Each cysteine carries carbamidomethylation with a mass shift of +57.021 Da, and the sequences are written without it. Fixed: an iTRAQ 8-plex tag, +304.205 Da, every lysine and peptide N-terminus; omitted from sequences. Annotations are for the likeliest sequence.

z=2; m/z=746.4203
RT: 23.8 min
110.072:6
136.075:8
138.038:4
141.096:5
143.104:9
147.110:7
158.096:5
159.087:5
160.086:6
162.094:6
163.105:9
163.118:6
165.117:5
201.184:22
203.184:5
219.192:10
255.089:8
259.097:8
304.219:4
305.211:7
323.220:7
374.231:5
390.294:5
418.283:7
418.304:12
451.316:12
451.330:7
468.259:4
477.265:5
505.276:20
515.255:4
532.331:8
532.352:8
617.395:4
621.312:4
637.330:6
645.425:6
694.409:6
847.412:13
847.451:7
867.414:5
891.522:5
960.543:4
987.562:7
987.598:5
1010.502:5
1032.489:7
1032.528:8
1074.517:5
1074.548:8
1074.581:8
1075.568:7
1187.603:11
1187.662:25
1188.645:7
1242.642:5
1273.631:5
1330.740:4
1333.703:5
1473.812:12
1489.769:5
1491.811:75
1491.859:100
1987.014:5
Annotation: 505.276 (y5), 847.412 (y9), 1074.548 (y11), 418.304 (b1), 532.331 (b2), 645.425 (b3), 987.562 (b7), 158.096 (y1-NH3), 390.294 (a1), 305.211 (cleaved tag)
Shortlist:
1. LNIGGLDVGSSR, high
Formula: C56[13C]7H110N19[15N]O21
Matched intensity: 14%
Bonds covered: 4 of 11
From protein: CS domain-containing protein (Ahy_Scaffold1g107405, A0A444WVV2)
Protein positions: 71-82
Taxon: Arachis hypogaea
Neutral mass: 1490.826 Da
Residues the ladder does not order: G4-D7, V8-R12

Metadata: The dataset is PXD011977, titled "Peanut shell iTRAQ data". This one is from Arachis hypogaea. Sample details: run type: fraction series; material: shell; extract: high-pH reversed-phase peptide fraction; itraq channels: mixed treatment conditions. The sample was digested using trypsin. The mass spectrometer used for acquisition was TripleTOF 5600.